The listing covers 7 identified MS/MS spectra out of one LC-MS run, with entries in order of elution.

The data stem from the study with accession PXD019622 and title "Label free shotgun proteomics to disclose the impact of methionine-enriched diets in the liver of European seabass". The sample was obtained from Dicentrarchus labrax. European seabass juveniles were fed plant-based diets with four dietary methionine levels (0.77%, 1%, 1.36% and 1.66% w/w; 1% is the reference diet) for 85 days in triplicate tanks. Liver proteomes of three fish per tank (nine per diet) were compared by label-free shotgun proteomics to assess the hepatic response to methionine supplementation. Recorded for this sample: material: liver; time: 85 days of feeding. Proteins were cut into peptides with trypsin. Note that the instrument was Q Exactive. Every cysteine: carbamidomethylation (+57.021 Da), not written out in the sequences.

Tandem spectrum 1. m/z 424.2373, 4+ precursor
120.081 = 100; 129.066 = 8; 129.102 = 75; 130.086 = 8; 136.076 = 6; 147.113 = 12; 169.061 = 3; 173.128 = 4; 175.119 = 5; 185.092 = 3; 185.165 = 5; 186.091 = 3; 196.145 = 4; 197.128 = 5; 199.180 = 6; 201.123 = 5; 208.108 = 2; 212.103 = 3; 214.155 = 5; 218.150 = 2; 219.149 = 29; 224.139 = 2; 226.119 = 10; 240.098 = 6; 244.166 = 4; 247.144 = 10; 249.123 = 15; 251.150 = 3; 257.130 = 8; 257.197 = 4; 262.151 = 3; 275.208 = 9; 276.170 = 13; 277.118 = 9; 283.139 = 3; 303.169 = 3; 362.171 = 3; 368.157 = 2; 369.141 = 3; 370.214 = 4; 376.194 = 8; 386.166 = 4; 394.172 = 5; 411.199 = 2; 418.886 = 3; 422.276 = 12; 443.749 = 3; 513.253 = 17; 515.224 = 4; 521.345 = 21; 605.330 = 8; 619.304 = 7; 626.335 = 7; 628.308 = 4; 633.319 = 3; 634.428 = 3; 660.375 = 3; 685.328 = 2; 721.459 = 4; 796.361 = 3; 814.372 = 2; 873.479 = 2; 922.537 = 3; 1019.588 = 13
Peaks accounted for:
| m/z | ion |
|---|---|
| 120.081 | imm. F |
| 129.102 | y1-H2O |
| 130.086 | y1-NH3 |
| 147.113 | y1 |
| 173.128 | internal SI-CO |
| 185.092 | internal PS |
| 201.123 | internal SI |
| 219.149 | a2 |
| 247.144 | b2 |
| 249.123 | internal FE-CO |
| 257.197 | y2-H2O |
| 275.208 | y2 |
| 276.170 | internal FK |
| 277.118 | internal FE |
| 386.166 | internal PSNS |
| 422.276 | y3 |
| 521.345 | y4 |
| 634.428 | y5 |
| 721.459 | y6 |
| 922.537 | y8 |
| 1019.588 | y9 |
Match: VFEGNKPSNSIVFKK
Probability: 99%
Elemental formula: C78H124N20O22 | Backbone bonds with an ion: 9 of 14 | Order taken from the database: V1-F2, E3-K6, S8-N9

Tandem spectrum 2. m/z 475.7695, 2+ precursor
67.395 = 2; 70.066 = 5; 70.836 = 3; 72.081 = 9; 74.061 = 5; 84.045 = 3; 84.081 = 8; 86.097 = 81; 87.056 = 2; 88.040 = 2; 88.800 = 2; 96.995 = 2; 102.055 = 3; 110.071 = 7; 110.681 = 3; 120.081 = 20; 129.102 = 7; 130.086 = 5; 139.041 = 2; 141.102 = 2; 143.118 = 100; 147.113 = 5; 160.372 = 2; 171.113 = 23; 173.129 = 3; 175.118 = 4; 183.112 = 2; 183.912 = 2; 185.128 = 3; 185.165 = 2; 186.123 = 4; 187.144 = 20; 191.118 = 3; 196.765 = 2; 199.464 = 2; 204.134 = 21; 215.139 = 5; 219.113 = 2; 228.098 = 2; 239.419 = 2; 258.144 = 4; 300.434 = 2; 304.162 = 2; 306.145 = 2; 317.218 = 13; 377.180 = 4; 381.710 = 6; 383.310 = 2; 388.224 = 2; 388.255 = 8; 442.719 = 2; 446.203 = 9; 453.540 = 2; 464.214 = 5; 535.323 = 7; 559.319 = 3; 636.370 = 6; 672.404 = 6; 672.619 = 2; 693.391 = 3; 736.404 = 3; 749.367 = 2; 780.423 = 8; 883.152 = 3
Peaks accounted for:
| m/z | ion |
|---|---|
| 74.061 | imm. T |
| 84.081 | imm. K-NH3 |
| 86.097 | imm. L/I |
| 120.081 | imm. F |
| 129.102 | y1-H2O |
| 130.086 | y1-NH3 |
| 143.118 | a2 |
| 147.113 | y1 |
| 171.113 | b2 |
| 185.128 | internal AI |
| 186.123 | y2-H2O |
| 191.118 | internal FA-CO |
| 204.134 | y2 |
| 219.113 | internal FA |
| 258.144 | b3 |
| 306.145 | internal GTF |
| 317.218 | y3 |
| 377.180 | internal GTFA |
| 381.710 | y8-H2O²⁺ |
| 388.255 | y4 |
| 535.323 | y5 |
| 636.370 | y6 |
| 693.391 | y7 |
| 780.423 | y8 |
Match: GLSGTFAIGK
Probability: 99%
Elemental formula: C43H71N11O13 | Backbone bonds with an ion: 8 of 9 | Order taken from the database: G1-L2

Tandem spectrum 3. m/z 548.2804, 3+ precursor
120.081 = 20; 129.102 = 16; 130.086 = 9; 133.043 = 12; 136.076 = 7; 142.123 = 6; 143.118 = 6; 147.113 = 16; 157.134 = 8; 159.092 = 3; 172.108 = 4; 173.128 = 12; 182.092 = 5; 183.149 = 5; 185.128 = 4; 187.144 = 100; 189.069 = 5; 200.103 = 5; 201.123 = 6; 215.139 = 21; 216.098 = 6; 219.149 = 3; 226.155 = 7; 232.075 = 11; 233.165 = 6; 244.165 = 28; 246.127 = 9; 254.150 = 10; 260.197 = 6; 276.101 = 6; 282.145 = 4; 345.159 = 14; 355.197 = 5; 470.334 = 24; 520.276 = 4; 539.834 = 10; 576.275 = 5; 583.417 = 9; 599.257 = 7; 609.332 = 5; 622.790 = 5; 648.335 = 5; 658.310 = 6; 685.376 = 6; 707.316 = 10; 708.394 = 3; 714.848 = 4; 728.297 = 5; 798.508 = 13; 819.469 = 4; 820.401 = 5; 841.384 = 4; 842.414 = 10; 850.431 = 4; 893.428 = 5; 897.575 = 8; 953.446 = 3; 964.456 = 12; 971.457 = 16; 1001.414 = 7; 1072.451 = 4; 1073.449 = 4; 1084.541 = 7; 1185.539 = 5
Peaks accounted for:
| m/z | ion |
|---|---|
| 120.081 | imm. F |
| 129.102 | y1-H2O |
| 130.086 | y1-NH3 |
| 133.043 | imm. C(cam) |
| 147.113 | y1 |
| 157.134 | internal IA-CO |
| 185.128 | internal IA |
| 187.144 | a2 |
| 215.139 | b2 |
| 226.155 | y2-H2O |
| 232.075 | internal AC |
| 244.165 | y2 |
| 345.159 | internal IAC |
| 355.197 | y3-H2O |
| 520.276 | y4 |
| 622.790 | y10²⁺ |
| 648.335 | y5 |
| 658.310 | y11²⁺ |
| 714.848 | y12²⁺ |
| 842.414 | y7 |
| 953.446 | y8-H2O |
| 971.457 | y8 |
| 1084.541 | y9 |
Match: TIIACIEGHQFEPK
Probability: 99%
Elemental formula: C73H115N19O22S | Backbone bonds with an ion: 10 of 13 | Order taken from the database: T1-I2, G8-H9, F11-E12

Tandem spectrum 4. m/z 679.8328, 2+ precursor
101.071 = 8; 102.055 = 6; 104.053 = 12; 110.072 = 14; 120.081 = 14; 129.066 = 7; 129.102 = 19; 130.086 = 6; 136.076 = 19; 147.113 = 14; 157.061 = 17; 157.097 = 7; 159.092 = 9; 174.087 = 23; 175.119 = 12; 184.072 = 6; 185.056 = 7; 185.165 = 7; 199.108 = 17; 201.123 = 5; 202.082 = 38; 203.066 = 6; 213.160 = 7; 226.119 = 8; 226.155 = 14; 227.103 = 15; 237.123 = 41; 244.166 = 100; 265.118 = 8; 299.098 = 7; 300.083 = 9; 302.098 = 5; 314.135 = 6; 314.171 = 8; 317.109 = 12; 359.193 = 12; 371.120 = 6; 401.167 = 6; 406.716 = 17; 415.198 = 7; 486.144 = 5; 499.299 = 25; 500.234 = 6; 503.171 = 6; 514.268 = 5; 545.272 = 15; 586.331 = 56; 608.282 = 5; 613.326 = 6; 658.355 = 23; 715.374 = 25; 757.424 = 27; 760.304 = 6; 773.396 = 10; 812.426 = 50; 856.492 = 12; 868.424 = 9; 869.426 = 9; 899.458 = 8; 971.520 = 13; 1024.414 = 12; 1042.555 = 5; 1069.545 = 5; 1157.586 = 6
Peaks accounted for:
| m/z | ion |
|---|---|
| 129.102 | y1-H2O |
| 130.086 | y1-NH3 |
| 147.113 | y1 |
| 159.092 | imm. W |
| 174.087 | a2 |
| 184.072 | b2-H2O |
| 185.056 | b2-NH3 |
| 202.082 | b2 |
| 226.155 | y2-H2O |
| 244.166 | y2 |
| 299.098 | b3-H2O |
| 300.083 | b3-NH3 |
| 302.098 | internal DAD |
| 314.171 | internal DVV |
| 317.109 | b3 |
| 359.193 | y3 |
| 371.120 | b4-NH3 |
| 401.167 | internal DADV |
| 415.198 | internal LWD |
| 486.144 | b5-NH3 |
| 503.171 | b5 |
| 514.268 | internal VLWD |
| 545.272 | y4 |
| 658.355 | y5 |
| 757.424 | y6 |
| 856.492 | y7 |
| 971.520 | y8 |
| 1042.555 | y9 |
| 1157.586 | y10 |
Match: NSDADVVLWDPK
Probability: 99%
Elemental formula: C60H91N15O21 | Backbone bonds with an ion: 10 of 11 | Order taken from the database: N1-S2
Another precursor seems to contribute: TYFSHWSDLSPESPQVR, 3+, precursor 679.32. Ions: y1 175.119, b2 265.118, y4 499.299, y5 586.331, y6 715.374, y7 812.426, y8 899.458, b8 1024.414

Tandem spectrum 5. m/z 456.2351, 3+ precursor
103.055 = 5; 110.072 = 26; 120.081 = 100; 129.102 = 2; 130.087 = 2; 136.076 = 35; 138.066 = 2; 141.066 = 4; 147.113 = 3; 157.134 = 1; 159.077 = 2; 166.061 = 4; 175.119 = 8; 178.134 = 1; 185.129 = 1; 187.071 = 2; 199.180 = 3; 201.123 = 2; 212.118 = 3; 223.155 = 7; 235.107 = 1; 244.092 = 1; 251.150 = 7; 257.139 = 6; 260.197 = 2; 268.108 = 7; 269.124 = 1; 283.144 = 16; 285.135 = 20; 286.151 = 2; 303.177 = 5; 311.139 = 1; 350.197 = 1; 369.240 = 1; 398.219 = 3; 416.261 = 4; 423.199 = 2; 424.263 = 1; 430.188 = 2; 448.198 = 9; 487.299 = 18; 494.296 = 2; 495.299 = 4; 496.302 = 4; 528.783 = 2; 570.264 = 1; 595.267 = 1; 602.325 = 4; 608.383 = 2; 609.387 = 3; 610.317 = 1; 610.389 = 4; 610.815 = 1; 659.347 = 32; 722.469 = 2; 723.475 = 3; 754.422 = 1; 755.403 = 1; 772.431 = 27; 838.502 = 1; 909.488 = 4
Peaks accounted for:
| m/z | ion |
|---|---|
| 110.072 | imm. H |
| 120.081 | imm. F |
| 136.076 | imm. Y |
| 157.134 | internal AL-CO |
| 159.077 | internal DA-CO |
| 175.119 | y1 |
| 185.129 | internal AL |
| 187.071 | internal DA |
| 223.155 | internal HL-CO |
| 244.092 | internal GDA |
| 251.150 | internal HL |
| 257.139 | internal FH-CO |
| 283.144 | a2 |
| 285.135 | internal FH |
| 286.151 | y2-NH3 |
| 303.177 | y2 |
| 311.139 | b2 |
| 398.219 | internal FHL |
| 416.261 | y3 |
| 423.199 | internal HLGD |
| 448.198 | internal YFH |
| 487.299 | y4 |
| 528.783 | y9²⁺ |
| 595.267 | b4 |
| 602.325 | y5 |
| 610.317 | y10²⁺ |
| 610.815 | y10²⁺ iso1 |
| 659.347 | y6 |
| 754.422 | y7-H2O |
| 755.403 | y7-NH3 |
| 772.431 | y7 |
| 909.488 | y8 |
Match: FYFHLGDALQR
Probability: 99%
Elemental formula: C65H91N17O16 | Backbone bonds with an ion: 10 of 10 | Order taken from the database: none

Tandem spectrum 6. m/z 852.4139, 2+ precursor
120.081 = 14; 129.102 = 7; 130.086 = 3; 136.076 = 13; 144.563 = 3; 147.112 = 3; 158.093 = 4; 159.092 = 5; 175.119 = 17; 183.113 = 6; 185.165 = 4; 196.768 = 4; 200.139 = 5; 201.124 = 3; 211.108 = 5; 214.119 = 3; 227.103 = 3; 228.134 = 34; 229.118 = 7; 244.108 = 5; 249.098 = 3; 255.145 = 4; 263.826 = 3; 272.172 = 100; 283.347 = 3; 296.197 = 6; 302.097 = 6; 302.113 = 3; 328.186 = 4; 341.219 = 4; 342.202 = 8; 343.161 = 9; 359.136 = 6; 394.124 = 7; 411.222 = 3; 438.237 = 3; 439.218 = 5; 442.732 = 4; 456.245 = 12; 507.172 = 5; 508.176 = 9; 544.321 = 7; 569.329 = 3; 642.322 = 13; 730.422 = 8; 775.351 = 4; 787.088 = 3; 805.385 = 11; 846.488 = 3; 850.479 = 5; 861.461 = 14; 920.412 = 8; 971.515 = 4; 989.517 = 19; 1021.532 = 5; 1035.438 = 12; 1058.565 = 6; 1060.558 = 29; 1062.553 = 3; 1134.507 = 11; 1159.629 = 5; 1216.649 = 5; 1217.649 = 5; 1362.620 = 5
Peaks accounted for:
| m/z | ion |
|---|---|
| 158.093 | y1-NH3 |
| 159.092 | imm. W |
| 175.119 | y1 |
| 244.108 | b2 |
| 302.097 | internal DEG |
| 359.136 | b3 |
| 544.321 | y5 |
| 730.422 | y7 |
| 861.461 | y8 |
| 971.515 | y9-H2O |
| 989.517 | y9 |
| 1060.558 | y10 |
| 1159.629 | y11 |
| 1216.649 | y12 |
| 1217.649 | y12 iso1 |
Match: GWDEGVAQMSVGQLAR
Probability: 99%
Elemental formula: C72H114N22O24S | Backbone bonds with an ion: 10 of 15 | Order taken from the database: G1-W2, S10-V11, G12-A15
Another precursor seems to contribute: INLDLVDDYPASDPR, 2+, precursor 851.92. Ions: b2 228.134, y2 272.172, b3 341.219, b4 456.245, b5 569.329, y6 642.322, y7 805.385, y8 920.412, y9 1035.438, y10 1134.507, y12 1362.620

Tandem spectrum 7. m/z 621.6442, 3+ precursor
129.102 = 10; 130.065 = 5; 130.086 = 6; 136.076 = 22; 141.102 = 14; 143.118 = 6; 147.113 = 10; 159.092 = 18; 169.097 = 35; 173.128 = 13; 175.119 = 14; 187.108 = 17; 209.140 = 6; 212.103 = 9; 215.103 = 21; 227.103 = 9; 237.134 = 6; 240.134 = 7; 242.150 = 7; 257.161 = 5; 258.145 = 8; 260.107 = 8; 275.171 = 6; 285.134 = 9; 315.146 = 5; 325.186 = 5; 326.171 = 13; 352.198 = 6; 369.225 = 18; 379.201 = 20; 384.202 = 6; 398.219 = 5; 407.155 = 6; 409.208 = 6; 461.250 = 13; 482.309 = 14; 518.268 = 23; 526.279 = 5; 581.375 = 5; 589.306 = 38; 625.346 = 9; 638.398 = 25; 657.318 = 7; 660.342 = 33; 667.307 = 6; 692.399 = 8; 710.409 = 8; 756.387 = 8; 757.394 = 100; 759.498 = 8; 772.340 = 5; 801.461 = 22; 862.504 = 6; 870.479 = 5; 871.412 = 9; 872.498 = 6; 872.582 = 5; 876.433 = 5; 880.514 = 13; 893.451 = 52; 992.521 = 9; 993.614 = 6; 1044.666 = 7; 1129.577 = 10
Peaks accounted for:
| m/z | ion |
|---|---|
| 129.102 | y1-H2O |
| 130.086 | y1-NH3 |
| 147.113 | y1 |
| 159.092 | imm. W |
| 187.108 | a2 |
| 215.103 | b2 |
| 242.150 | internal GAL |
| 257.161 | y2-H2O |
| 258.145 | y2-NH3 |
| 260.107 | internal MGA |
| 275.171 | y2 |
| 384.202 | internal FHV |
| 398.219 | internal LFH |
| 461.250 | y3 |
| 871.412 | b8 |
| 893.451 | y7 |
| 992.521 | y8 |
| 1129.577 | y9 |
Match: VDMGALFHVPTSFWQK
Probability: 90%
Elemental formula: C88H127N21O22S | Backbone bonds with an ion: 7 of 15 | Order taken from the database: V1-D2, M3-F7, P10-F13
Another precursor seems to contribute: LGLPEVTLGLLPAAGGTQR, 3+, precursor 621.69. Ions: y1 175.119, y5 518.268, y6 589.306, y7 660.342, b7 710.409, y8 757.394, y9 870.479, b9 880.514